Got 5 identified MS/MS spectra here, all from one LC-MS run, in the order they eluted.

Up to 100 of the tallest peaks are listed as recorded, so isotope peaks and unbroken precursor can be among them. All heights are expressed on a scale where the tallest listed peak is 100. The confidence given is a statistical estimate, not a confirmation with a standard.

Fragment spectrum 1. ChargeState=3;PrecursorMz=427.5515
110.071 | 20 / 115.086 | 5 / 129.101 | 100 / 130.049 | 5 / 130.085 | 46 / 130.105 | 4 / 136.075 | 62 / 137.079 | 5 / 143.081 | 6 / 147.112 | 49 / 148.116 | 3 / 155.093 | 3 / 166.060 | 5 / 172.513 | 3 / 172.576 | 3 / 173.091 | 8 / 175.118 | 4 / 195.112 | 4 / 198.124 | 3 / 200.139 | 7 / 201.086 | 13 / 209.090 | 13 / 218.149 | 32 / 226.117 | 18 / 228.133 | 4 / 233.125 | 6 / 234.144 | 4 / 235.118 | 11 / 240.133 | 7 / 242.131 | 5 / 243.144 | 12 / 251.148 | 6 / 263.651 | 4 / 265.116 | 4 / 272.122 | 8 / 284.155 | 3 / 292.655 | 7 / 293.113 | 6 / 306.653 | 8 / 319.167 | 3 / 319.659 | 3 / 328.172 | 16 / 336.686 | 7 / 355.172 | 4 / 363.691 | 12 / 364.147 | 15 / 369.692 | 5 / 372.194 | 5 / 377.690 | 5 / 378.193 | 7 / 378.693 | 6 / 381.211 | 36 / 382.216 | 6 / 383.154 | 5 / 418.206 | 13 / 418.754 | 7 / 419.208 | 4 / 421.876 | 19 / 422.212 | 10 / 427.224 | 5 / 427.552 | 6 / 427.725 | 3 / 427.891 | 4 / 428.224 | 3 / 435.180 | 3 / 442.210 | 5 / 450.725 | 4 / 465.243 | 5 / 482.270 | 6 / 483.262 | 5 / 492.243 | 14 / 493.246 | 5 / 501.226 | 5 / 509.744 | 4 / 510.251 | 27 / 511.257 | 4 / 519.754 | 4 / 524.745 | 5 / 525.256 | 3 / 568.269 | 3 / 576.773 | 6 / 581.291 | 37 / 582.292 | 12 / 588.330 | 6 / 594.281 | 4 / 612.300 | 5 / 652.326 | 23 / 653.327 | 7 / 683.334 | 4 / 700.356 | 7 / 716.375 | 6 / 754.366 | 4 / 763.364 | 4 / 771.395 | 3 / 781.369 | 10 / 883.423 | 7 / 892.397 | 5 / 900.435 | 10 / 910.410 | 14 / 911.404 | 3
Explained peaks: y1 (147.11); y2 (218.15); y3 (381.21); y4 (510.25); y5 (581.29); y6 (652.33); y7 (781.37); y8 (910.41); y9^2 (519.75); y10^2 (576.77); b2 (243.14); b6 (700.36); b7 (771.40); b8 (900.44); b8^2 (450.73); y1-18 (129.10); y1-17 (130.09); y2-18 (200.14); y4-18 (492.24); y7-18 (763.36); y8-18 (892.40); y10-17^2 (568.27); b2-17 (226.12); b4-18 (482.27); b4-17^2 (242.13); b5-17 (612.30); b5-17^2 (306.65); b6-17 (683.33); b7-17 (754.37); b7-17^2 (377.69); b8-17^2 (442.21); p-17^3 (421.88); p^3 (427.55); int. AA-28 (115.09); int. AA (143.08); int. EA-28 (173.09); int. EA (201.09); int. EY-28 (265.12); int. EAA (272.12); int. EY (293.11); int. AEY (364.15); int. NKEE (501.23); Imm-Y (136.08); y1-18 iso1 (130.11); Imm-Y iso1 (137.08); y1 iso1 (148.12); y3 iso1 (382.22); p-17^3 iso1 (422.21); p^3 iso1 (427.89); p^3 iso2 (428.22); y4-18 iso1 (493.25); y4 iso1 (511.26); y5 iso1 (582.29); y6 iso1 (653.33)
Leading candidate: KNKEEAAEYAK [very strong]
Backbone bonds with an ion: 10 of 10 | Precursor neutral mass: 1279.633 Da

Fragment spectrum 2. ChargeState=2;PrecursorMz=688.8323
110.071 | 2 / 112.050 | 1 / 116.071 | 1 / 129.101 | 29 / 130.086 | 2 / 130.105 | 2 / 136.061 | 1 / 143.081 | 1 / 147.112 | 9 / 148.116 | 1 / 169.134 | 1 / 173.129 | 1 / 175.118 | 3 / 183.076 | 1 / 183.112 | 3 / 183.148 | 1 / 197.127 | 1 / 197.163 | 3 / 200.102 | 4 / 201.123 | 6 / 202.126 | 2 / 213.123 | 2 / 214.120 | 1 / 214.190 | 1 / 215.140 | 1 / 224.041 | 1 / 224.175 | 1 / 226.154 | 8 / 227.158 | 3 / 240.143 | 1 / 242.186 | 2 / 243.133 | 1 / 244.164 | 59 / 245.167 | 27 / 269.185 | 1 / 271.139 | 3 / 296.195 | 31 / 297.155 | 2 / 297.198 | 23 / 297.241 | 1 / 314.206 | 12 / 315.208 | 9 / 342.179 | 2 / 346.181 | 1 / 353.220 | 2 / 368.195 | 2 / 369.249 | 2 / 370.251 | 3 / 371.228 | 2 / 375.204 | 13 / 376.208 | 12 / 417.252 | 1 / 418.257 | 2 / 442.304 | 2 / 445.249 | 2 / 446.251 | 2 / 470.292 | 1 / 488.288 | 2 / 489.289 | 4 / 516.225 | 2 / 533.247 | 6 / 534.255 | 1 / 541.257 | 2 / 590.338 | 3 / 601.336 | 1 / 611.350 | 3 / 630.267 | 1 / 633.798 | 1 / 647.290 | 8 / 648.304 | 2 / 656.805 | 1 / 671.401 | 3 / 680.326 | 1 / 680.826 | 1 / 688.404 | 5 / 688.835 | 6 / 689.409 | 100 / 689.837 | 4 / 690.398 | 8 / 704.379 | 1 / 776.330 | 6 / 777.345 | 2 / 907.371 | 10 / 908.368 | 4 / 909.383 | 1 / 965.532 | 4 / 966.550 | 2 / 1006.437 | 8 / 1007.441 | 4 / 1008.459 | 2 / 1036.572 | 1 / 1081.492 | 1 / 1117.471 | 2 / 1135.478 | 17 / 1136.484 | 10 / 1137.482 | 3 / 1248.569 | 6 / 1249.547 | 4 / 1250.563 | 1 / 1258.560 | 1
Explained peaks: y1 (175.12); y4 (533.25); y5 (647.29); y6 (776.33); y7 (907.37); y8 (1006.44); y9 (1135.48); y10 (1248.57); b2 (242.19); b3 (371.23); b4 (470.29); b5 (601.34); y4-17 (516.23); y5-17 (630.27); y9-18 (1117.47); b2-18 (224.18); b3-18 (353.22); a2 (214.19); p-17^2 (680.33); p^2 (688.84); y4 iso1 (534.26); p-17^2 iso1 (680.83); y7 iso1 (908.37); y8 iso1 (1007.44); y9 iso1 (1136.48); y9 iso2 (1137.48)
Leading candidate: KIEVMENPSC[+71.0371]R [strong]
Precursor neutral mass: 1375.650 Da
Looks chimeric with: AQAAAPASVPAQAPK (2+), giving y1 (147.11); b2 (200.10); y2 (244.16); b3 (271.14); y6 (611.35); y10 (965.53); y11 (1036.57)

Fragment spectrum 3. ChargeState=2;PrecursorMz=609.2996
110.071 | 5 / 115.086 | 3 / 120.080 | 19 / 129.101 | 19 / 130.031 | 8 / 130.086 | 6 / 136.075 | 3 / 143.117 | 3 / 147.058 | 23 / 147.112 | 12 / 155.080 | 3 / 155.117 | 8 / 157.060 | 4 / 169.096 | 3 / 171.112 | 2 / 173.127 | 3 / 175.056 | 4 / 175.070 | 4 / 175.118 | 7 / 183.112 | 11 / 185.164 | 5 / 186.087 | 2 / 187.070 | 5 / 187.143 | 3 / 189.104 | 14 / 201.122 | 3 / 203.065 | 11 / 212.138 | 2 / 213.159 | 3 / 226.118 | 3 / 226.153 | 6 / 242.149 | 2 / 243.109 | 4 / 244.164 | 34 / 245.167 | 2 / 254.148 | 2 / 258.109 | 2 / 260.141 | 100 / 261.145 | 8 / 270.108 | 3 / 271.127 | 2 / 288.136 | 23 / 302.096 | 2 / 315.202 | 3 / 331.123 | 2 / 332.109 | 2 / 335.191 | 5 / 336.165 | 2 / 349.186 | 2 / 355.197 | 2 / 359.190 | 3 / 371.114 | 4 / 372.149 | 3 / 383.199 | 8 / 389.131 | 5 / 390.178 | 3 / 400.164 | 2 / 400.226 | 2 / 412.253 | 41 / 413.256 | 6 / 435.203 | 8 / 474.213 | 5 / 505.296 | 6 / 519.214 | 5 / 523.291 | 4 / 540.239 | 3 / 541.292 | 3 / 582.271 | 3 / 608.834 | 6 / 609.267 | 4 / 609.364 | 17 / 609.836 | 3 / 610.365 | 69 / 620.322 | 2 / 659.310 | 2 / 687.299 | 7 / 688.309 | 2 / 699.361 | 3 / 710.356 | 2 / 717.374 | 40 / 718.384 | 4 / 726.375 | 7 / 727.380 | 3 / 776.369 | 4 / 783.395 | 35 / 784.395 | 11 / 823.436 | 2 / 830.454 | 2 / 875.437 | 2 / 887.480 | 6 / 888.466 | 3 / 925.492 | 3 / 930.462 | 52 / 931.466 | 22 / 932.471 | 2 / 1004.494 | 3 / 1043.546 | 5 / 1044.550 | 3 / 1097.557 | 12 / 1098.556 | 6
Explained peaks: y1 (147.11); y2 (244.16); y3 (315.20); y4 (412.25); y5 (541.29); y7 (726.38); y8 (783.40); y9 (930.46); y10 (1043.55); b2 (288.14); b3 (435.20); y1-18 (129.10); y1-17 (130.09); y2-18 (226.15); y8-18^2 (383.20); b4-18 (474.21); a1 (147.06); a2 (260.14); int. PA (169.10); int. GQ (186.09); int. GGQ (243.11); int. QE (258.11); int. GGQE (372.15); int. FGGQ (390.18); Imm-F (120.08); y2 iso1 (245.17); a2 iso1 (261.15); y4 iso1 (413.26); y7 iso1 (727.38); y8 iso1 (784.40); y9 iso1 (931.47); y9 iso2 (932.47); y10 iso1 (1044.55)
Leading candidate: C[+71.0371]LFGGQEPAPK [strong]
Precursor neutral mass: 1216.585 Da

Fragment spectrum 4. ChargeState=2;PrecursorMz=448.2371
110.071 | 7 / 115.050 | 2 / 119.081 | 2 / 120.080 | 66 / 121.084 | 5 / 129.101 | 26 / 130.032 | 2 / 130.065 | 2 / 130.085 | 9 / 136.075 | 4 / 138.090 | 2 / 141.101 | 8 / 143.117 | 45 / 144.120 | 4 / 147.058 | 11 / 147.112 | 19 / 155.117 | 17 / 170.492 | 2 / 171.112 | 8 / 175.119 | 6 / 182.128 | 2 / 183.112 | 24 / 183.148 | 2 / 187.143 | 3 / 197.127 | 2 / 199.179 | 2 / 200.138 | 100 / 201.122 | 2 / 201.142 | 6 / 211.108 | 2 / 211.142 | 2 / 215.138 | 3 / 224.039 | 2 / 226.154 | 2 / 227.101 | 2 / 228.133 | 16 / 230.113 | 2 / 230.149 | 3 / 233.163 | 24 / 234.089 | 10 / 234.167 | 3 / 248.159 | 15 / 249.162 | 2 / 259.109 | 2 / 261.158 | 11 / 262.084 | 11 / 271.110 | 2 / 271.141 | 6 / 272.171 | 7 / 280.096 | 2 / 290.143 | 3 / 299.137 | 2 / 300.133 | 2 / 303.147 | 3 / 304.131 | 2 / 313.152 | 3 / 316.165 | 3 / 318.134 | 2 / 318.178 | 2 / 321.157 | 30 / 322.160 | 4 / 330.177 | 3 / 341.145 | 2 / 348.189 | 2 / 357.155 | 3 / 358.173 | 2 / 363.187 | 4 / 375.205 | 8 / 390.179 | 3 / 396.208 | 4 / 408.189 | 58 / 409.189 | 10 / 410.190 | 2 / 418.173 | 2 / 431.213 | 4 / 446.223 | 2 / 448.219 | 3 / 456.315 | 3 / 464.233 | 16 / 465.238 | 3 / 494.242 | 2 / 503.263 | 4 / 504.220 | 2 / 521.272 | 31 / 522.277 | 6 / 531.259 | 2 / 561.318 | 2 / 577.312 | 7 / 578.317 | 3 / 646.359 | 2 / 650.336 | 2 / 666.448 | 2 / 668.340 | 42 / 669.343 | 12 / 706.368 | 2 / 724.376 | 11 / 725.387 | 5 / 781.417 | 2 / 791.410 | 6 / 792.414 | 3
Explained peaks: y1 (147.11); y2 (321.16); y3 (408.19); y4 (521.27); y5 (668.34); y6 (781.42); b2 (228.13); y1-18 (129.10); y1-17 (130.09); y2-18 (303.15); y2-17 (304.13); y3-18 (390.18); y4-18 (503.26); b2-17 (211.11); b3-17 (358.17); a2 (200.14); int. IS-18 (183.11); int. IS (201.12); int. LF-28 (233.16); int. SC[+71.0371]-28 (234.09); int. LF (261.16); int. SC[+71.0371] (262.08); int. FIS-18 (330.18); int. FIS (348.19); Imm-F (120.08); Imm-F iso1 (121.08); a2 iso1 (201.14); int. LF-28 iso1 (234.17); y2 iso1 (322.16); y3 iso1 (409.19); y3 iso2 (410.19); y4 iso1 (522.28); y5 iso1 (669.34)
Leading candidate: NLFISC[+71.0371]K [strong]
Precursor neutral mass: 894.460 Da
Looks chimeric with: GIFITDTK (2+), giving b2 (171.11); y2 (248.16); b3 (318.18); y3 (363.19); y4 (464.23); y5 (577.31)

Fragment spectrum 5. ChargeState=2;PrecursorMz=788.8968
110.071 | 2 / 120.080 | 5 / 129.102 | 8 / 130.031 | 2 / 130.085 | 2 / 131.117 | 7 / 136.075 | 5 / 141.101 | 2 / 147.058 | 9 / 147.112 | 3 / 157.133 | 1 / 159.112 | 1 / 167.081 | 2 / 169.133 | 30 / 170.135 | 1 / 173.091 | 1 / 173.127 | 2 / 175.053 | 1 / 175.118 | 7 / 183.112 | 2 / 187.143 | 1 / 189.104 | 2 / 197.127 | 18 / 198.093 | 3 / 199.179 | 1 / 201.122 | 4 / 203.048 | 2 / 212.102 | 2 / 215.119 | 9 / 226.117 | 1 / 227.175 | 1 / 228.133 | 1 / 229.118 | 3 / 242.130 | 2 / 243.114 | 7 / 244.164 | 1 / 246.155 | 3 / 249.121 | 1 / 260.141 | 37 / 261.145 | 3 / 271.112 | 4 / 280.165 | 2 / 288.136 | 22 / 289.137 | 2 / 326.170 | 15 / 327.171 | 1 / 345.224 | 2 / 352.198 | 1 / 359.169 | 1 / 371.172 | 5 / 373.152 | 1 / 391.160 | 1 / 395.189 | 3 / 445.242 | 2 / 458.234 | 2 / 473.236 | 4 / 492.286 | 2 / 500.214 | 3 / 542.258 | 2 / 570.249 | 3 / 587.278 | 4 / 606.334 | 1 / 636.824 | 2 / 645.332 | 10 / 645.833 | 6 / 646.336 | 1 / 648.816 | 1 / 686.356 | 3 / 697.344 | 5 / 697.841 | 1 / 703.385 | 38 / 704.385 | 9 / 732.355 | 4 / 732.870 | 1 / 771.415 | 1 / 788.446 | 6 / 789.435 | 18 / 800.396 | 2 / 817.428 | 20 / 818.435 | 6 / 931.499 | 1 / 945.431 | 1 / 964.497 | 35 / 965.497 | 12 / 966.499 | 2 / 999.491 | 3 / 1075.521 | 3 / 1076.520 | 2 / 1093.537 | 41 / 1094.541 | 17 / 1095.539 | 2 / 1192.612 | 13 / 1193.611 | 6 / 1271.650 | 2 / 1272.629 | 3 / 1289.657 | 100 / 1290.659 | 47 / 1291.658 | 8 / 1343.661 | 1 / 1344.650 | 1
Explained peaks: y1 (175.12); y2 (246.16); y3 (345.22); y4 (492.29); y5 (606.33); y6 (703.39); y6^2 (352.20); y7 (817.43); y8 (964.50); y9 (1093.54); y10 (1192.61); y11 (1289.66); y11^2 (645.33); y12^2 (732.36); b2 (288.14); y6-17 (686.36); y7-17 (800.40); y9-18 (1075.52); y11-18 (1271.65); y11-17 (1272.63); y11-17^2 (636.82); a2 (260.14); int. PV-28 (169.13); int. PV (197.13); int. VE-28 (201.12); int. NP (212.10); int. VE (229.12); int. PVE (326.17); int. FNP (359.17); int. C[+71.0371]PV (371.17); int. EFN-18 (373.15); int. EFN (391.16); int. PNFV (458.23); int. PVEF (473.24); int. C[+71.0371]PVE (500.21); int. PVEFN (587.28); Imm-F (120.08); int. PV-28 iso1 (170.14); a2 iso1 (261.15); b2 iso1 (289.14); int. PVE iso1 (327.17); y11^2 iso1 (645.83); y11^2 iso2 (646.34); y6 iso1 (704.39); y7 iso1 (818.44); y8 iso1 (965.50); y8 iso2 (966.50); y9-18 iso1 (1076.52); y9 iso1 (1094.54); y9 iso2 (1095.54); y10 iso1 (1193.61); y11 iso1 (1290.66); y11 iso2 (1291.66)
Leading candidate: IC[+71.0371]PVEFNPNFVAR [strong]
Precursor neutral mass: 1575.779 Da

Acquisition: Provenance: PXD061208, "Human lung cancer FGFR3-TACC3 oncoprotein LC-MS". Organism(s): Homo sapiens. RIPA lysis, anti-FLAG M2 bead immunoprecipitation, FASP trypsin digestion; nanoLC (C18, 60 min gradient) on Orbitrap Exploris 480 with FAIMS (-40/-60 V), DDA HCD, label-free. Sample details: strain: A549; material: cell lysate immunoprecipitate; extract: anti-FLAG immunoprecipitation. Protein digestion was performed with trypsin. Peptides were fragmented with HCD and the spectra were recorded on Orbitrap Exploris 480.